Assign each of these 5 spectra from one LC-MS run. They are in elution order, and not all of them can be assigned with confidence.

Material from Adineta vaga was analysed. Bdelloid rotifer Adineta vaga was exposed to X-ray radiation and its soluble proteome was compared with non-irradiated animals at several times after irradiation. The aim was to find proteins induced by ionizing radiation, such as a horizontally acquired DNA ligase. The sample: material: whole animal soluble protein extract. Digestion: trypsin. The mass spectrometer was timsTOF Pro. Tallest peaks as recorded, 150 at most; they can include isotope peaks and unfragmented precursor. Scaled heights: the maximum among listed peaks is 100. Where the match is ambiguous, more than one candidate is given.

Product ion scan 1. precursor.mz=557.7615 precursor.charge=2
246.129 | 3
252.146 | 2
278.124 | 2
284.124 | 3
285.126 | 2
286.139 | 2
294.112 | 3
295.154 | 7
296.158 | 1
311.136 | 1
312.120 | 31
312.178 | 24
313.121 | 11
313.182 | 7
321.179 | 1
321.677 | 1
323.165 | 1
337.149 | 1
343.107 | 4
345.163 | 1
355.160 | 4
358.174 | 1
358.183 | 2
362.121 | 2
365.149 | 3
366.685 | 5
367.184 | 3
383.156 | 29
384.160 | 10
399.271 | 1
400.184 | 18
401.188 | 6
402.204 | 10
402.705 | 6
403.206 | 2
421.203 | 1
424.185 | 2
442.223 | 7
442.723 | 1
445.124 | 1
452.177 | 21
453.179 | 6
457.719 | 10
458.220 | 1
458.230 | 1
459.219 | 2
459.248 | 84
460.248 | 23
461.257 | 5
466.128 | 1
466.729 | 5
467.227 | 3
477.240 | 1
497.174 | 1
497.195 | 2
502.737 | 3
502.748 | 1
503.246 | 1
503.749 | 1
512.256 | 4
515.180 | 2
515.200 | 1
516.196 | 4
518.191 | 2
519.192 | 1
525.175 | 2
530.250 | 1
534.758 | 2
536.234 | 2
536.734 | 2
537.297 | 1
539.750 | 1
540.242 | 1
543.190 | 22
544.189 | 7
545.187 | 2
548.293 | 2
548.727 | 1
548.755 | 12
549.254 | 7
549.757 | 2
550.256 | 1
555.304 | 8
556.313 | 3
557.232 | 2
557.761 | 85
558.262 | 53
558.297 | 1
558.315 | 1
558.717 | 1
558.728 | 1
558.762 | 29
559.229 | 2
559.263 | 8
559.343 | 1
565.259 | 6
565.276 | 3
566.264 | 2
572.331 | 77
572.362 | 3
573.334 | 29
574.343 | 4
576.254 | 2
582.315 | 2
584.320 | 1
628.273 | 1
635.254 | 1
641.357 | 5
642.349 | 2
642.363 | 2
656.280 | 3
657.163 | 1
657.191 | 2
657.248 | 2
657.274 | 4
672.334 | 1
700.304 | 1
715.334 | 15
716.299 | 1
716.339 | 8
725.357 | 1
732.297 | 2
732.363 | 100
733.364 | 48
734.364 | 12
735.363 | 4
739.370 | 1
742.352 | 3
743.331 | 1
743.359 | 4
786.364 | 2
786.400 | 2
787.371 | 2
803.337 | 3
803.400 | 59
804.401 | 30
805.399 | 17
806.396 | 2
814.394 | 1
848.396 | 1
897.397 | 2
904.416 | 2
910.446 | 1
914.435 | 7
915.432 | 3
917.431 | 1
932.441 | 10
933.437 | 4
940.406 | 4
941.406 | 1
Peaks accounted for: 732.36 = y5, 557.76 = p^2, 459.25 = y3, 572.33 = y4, 803.40 = y6, 558.26 = p^2 13C, 733.36 = y5 13C, 312.12 = b3, 804.40 = y6 13C, 383.16 = b4, 573.33 = y4 13C, 312.18 = y2, 460.25 = y3 13C, 543.19 = b5, 805.40 = y6 13C2, 715.33 = y5-NH3, 548.76 = p-H2O^2, 734.36 = y5 13C2, 313.12 = b3 13C, 457.72 = y7-H2O^2, 384.16 = b4 13C, 932.44 = y7, 402.20 = y6^2, 555.30 = y4-NH3, 716.34 = y5-NH3 13C, 914.44 = y7-H2O, 313.18 = y2 13C, 544.19 = b5 13C, 549.25 = p-H2O^2 13C, 442.22 = y3-NH3, 295.15 = y2-NH3, 402.71 = y6^2 13C, 466.73 = y7^2, 366.69 = y5^2, 933.44 = y7 13C, 940.41 = b8, 574.34 = y4 13C2, 355.16 = a4, 735.36 = y5 13C3, 294.11 = b3-H2O, 365.15 = b4-H2O, 284.12 = a3, 656.28 = b6, 915.43 = y7-H2O 13C, 467.23 = y7^2 13C, 367.18 = y5^2 13C, 803.34 = b7, 549.76 = p-H2O^2 13C2, 403.21 = y6^2 13C2, 806.40 = y6 13C3, 787.37 = y6-NH3 13C, 786.36 = y6-NH3, 525.18 = b5-H2O, 550.26 = p-H2O^2 13C3, 941.41 = b8 13C, 358.17 = y5-NH3^2, 628.27 = a6, 296.16 = y2-NH3 13C, 458.22 = y7-H2O^2 13C
ID: [Glu->pyro-Glu]-EAEAC[Carbamidomethyl]LFHR - fair

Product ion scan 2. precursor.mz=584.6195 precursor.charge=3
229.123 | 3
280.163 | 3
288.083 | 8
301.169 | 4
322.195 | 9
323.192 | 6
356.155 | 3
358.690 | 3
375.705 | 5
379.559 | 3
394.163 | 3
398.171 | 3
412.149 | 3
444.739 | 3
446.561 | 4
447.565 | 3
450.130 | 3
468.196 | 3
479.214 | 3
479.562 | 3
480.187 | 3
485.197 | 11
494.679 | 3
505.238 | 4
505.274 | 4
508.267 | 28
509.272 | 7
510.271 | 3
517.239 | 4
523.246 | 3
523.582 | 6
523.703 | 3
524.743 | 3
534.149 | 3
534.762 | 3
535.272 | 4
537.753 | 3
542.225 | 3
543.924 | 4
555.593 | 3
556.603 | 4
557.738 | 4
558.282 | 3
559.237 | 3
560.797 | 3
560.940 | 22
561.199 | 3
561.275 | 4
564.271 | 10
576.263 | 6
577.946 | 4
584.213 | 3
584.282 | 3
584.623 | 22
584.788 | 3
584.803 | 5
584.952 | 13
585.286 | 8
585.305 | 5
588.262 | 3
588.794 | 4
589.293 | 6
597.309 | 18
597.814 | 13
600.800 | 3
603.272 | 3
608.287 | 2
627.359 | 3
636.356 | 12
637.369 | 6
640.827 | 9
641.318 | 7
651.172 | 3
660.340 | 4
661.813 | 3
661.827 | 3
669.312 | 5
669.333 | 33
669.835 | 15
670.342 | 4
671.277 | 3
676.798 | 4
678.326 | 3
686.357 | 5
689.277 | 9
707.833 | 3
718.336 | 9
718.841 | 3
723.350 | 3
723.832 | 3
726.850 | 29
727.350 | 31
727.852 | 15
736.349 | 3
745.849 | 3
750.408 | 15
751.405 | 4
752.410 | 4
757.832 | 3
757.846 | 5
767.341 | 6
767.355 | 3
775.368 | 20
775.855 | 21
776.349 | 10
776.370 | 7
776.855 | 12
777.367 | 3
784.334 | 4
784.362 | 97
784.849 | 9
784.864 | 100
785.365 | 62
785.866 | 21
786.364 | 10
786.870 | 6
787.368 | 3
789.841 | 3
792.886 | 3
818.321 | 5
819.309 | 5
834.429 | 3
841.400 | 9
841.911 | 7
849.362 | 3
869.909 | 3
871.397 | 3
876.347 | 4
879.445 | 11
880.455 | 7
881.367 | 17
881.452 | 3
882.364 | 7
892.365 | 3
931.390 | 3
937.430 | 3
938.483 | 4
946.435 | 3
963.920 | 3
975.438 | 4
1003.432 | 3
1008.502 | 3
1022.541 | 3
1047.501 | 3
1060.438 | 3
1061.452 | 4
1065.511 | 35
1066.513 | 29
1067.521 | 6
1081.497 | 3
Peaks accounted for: 784.86 = y13^2 13C, 784.36 = y13^2, 785.37 = y13^2 13C2, 1065.51 = y8, 669.33 = y11^2, 727.35 = y12^2 13C, 726.85 = y12^2, 1066.51 = y8 13C, 508.27 = y3, 560.94 = y14^3, 775.86 = y13-NH3^2, 785.87 = y13^2 13C3, 597.31 = y9^2, 727.85 = y12^2 13C2, 750.41 = y5, 669.84 = y11^2 13C, 597.81 = y9^2 13C, 636.36 = y4, 879.45 = y6, 640.83 = y10^2, 718.34 = y12-NH3^2, 288.08 = internal DDG, 509.27 = y3 13C, 880.46 = y6 13C, 1067.52 = y8 13C2, 589.29 = y9-NH3^2 13C, 375.71 = y5^2, 669.31 = b7-H2O, 588.79 = y9-NH3^2, 561.28 = y14^3 13C, 670.34 = y11^2 13C2, 1047.50 = y8-H2O, 559.24 = b6, 1008.50 = y7, 523.25 = y13^3, 524.74 = y8-NH3^2, 718.84 = y12-NH3^2 13C, 881.45 = y6 13C2, 510.27 = y3 13C2
ID: AIDDGSKGEENKWFR - fair

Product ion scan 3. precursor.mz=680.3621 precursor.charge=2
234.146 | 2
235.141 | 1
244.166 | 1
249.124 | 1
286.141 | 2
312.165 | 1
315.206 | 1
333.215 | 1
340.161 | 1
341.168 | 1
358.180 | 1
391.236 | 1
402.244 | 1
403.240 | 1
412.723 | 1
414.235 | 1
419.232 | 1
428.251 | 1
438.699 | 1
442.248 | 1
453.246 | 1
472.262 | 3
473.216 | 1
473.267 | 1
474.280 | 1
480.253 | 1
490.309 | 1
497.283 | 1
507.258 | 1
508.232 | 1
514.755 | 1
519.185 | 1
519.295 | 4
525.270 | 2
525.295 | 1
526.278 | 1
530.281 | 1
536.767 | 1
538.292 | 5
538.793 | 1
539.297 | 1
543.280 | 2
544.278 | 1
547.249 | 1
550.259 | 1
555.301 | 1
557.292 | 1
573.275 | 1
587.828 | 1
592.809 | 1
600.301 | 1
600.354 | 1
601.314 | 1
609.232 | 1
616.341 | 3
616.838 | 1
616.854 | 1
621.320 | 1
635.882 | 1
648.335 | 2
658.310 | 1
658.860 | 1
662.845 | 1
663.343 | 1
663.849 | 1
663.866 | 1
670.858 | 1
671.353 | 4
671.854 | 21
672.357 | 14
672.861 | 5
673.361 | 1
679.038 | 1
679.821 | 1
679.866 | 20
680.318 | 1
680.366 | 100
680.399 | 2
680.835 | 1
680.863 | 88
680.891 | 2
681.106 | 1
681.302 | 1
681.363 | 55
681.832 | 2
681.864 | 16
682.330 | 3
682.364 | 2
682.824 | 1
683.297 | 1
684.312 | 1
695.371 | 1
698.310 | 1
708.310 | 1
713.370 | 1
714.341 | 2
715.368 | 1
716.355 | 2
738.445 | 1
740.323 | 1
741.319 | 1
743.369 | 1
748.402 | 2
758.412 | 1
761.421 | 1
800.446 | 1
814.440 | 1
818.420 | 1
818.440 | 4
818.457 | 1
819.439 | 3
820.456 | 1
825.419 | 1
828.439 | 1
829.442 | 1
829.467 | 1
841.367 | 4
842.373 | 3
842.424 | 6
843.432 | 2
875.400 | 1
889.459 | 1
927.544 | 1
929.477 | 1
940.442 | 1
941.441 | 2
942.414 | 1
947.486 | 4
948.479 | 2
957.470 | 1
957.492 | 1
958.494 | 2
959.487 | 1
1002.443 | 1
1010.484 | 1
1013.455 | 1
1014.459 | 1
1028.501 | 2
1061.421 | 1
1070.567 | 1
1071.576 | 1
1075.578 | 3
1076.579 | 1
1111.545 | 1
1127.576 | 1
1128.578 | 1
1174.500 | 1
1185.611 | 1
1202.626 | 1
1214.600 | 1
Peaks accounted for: 680.37 = p^2 13C, 680.86 = p^2 13C2, 671.85 = p-NH3^2 13C, 679.87 = p^2, 672.36 = p-NH3^2 13C2, 672.86 = p-NH3^2 13C3, 671.35 = p-NH3^2, 958.49 = b8 13C, 941.44 = b8-NH3 13C, 402.24 = y3, 1071.58 = b9 13C, 670.86 = p-H2O^2, 828.44 = b7, 957.49 = b8, 940.44 = b8-NH3, 358.18 = b6^2, 758.41 = y6, 1070.57 = b9, 889.46 = y7, 557.29 = y9-H2O^2, 453.25 = b4-NH3, 715.37 = b6, 1185.61 = y10-NH3, 601.31 = b5, 340.16 = b3-NH3, 1202.63 = y10, 800.45 = a7, 829.44 = b7 13C, 592.81 = b10^2
ID: RAEIMNIEINR selected as M+1 - fair

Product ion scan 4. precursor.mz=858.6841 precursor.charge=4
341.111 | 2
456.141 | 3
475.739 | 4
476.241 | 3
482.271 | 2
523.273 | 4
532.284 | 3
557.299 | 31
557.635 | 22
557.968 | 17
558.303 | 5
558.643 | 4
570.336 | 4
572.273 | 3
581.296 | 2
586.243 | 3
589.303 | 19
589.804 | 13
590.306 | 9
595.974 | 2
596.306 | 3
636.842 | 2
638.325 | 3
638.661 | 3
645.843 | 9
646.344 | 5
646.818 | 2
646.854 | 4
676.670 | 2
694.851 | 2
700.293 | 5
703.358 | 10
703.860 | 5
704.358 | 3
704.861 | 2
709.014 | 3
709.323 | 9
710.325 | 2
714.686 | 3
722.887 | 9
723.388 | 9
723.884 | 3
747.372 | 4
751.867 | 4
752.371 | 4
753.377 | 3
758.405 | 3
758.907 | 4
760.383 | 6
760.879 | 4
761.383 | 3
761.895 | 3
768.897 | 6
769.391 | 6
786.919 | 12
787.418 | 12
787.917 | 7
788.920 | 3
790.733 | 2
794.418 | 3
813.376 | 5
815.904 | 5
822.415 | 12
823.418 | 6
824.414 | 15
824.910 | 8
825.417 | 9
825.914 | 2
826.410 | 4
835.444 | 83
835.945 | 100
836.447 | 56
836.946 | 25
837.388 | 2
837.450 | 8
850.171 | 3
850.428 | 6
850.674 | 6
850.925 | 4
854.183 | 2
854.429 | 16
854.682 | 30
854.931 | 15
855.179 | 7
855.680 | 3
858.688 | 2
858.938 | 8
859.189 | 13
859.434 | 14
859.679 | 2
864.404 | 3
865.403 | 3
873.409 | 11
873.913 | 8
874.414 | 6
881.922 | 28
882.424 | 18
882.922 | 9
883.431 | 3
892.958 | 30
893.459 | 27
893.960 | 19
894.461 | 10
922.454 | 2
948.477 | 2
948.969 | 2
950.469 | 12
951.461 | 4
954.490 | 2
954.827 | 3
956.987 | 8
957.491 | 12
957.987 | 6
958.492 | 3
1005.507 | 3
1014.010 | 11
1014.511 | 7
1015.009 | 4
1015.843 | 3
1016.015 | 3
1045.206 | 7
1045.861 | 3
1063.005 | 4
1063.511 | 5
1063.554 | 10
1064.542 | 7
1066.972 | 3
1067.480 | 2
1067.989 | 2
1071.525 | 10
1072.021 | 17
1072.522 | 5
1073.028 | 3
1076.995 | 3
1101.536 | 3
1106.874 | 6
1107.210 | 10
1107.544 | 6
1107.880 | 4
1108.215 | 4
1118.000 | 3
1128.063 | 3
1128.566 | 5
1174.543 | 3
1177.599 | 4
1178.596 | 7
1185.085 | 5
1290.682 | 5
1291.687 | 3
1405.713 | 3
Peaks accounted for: 835.95 = y16^2 13C, 835.44 = y16^2, 836.45 = y16^2 13C2, 557.30 = y16^3, 854.68 = p-NH3^4 13C, 892.96 = y17^2, 881.92 = b16^2, 893.46 = y17^2 13C, 836.95 = y16^2 13C3, 557.64 = y16^3 13C, 589.30 = b11^2, 893.96 = y17^2 13C2, 882.42 = b16^2 13C, 1072.02 = y20^2 13C, 557.97 = y16^3 13C2, 854.43 = p-NH3^4, 854.93 = p-NH3^4 13C2, 824.41 = b15^2, 859.43 = p^4 13C3, 859.19 = p^4 13C2, 589.80 = b11^2 13C, 822.42 = b8, 950.47 = b9, 957.49 = y18^2 13C, 1014.01 = y19^2, 873.41 = b16-NH3^2, 1063.55 = b10, 894.46 = y17^2 13C3, 1107.21 = y31^3 13C, 703.36 = b13^2, 1071.53 = y20^2, 590.31 = b11^2 13C2, 709.32 = b7, 882.92 = b16^2 13C2, 825.42 = b15^2 13C2, 645.84 = b12^2, 858.94 = p^4 13C, 873.91 = b16-NH3^2 13C, 824.91 = b15^2 13C, 956.99 = y18^2, 855.18 = p-NH3^4 13C3, 1014.51 = y19^2 13C, 760.38 = b14^2, 957.99 = y18^2 13C2, 1107.54 = y31^3 13C2, 1106.87 = y31^3, 823.42 = b8 13C, 874.41 = b16-NH3^2 13C2, 1290.68 = b12, 703.86 = b13^2 13C, 815.90 = b15-NH3^2, 1128.57 = y21^2 13C, 646.34 = b12^2 13C, 1063.51 = y20-NH3^2 13C, 558.30 = y16^3 13C3, 1072.52 = y20^2 13C2, 1185.09 = y22^2, 1015.01 = y19^2 13C2, 570.34 = y5, 1177.60 = b11, 1107.88 = y31^3 13C3, 1063.01 = y20-NH3^2, 751.87 = b14-NH3^2, 752.37 = b14-NH3^2 13C, 475.74 = b9^2, 523.27 = b10-H2O^2, 760.88 = b14^2 13C, 572.27 = b6, 1291.69 = b12 13C, 704.36 = b13^2 13C2, 532.28 = b10^2, 761.38 = b14^2 13C2, 958.49 = y18^2 13C3, 638.66 = y18^3 13C, 883.43 = b16^2 13C3, 794.42 = a8, 1128.06 = y21^2, 638.33 = y18^3, 1073.03 = y20^2 13C3, 1405.71 = b13, 1015.84 = y28^3, 1005.51 = y19-NH3^2, 476.24 = b9^2 13C, 714.69 = y20^3, 948.48 = y18-NH3^2, 694.85 = b13-NH3^2, 854.18 = p-H2O^4, 825.91 = b15^2 13C3, 710.33 = b7 13C, 858.69 = p^4, 482.27 = y4-NH3, 704.86 = b13^2 13C3, 636.84 = b12-H2O^2
ID: LGESNAHIQLNLDNQDASAT[Dehydrated]GRPTFTQAPQVR - speculative or LGESNAHIQLNLDNQDASATGRPT[Dehydrated]FTQAPQVR - speculative or LGESNAHIQLNLDNQDASATGRPTFT[Dehydrated]QAPQVR - speculative or LGESNAHIQLNLDNQDAS[Dehydrated]ATGRPTFTQAPQVR - speculative
These differ only in where the modification sits.

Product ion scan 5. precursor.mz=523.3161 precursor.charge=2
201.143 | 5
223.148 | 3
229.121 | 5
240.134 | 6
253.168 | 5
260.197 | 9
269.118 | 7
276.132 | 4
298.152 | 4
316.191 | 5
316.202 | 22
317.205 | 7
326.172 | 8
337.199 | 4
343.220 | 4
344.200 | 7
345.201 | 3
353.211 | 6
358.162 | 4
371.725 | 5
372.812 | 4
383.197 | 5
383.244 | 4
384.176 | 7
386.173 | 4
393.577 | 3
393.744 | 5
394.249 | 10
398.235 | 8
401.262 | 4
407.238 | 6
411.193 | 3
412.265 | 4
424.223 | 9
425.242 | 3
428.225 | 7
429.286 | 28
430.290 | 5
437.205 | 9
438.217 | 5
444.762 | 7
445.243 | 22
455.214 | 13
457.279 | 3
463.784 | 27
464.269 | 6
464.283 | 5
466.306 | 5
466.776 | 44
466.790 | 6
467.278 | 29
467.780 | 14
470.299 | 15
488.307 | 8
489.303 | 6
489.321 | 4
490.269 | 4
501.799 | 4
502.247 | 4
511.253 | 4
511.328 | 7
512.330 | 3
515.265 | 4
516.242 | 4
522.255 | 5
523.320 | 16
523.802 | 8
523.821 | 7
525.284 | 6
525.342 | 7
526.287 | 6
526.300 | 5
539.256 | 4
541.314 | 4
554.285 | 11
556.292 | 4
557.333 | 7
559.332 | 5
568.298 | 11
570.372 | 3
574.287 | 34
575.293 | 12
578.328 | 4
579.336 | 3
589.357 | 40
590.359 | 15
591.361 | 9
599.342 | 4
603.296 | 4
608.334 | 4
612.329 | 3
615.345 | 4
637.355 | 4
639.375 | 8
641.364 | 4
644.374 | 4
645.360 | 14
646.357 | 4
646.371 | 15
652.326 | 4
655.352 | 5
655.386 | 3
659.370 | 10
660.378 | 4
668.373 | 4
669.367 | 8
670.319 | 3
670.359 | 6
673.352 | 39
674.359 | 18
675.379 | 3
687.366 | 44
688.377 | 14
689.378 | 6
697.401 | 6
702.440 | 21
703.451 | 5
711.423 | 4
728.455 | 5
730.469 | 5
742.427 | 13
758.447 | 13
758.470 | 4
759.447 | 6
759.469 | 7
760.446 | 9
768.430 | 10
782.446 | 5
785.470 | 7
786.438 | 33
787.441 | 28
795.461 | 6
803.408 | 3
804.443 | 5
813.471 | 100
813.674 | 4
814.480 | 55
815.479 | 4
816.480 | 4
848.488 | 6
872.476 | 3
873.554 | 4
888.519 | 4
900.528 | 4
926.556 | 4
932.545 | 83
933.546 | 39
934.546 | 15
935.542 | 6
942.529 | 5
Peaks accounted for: 932.55 = y8, 687.37 = b6, 466.78 = y8^2, 589.36 = y5, 933.55 = y8 13C, 786.44 = b7, 467.28 = y8^2 13C, 429.29 = a4, 787.44 = b7 13C, 445.24 = internal FT[Dehydrated]LT, 316.20 = a3, 702.44 = y6, 523.32 = p^2, 470.30 = y4-H2O, 934.55 = y8 13C2, 590.36 = y5 13C, 467.78 = y8^2 13C2, 758.45 = a7, 768.43 = b7-H2O, 260.20 = y2, 591.36 = y5 13C2, 669.37 = b6-H2O, 488.31 = y4, 344.20 = b3, 785.47 = y7, 523.82 = p^2 13C, 317.21 = a3 13C, 935.54 = y8 13C3, 759.45 = a7 13C, 430.29 = a4 13C, 457.28 = b4, 345.20 = b3 13C
ID: LFT[Dehydrated]LTEVLK - good
Modifications: dehydration on T3
Matched intensity: 41%
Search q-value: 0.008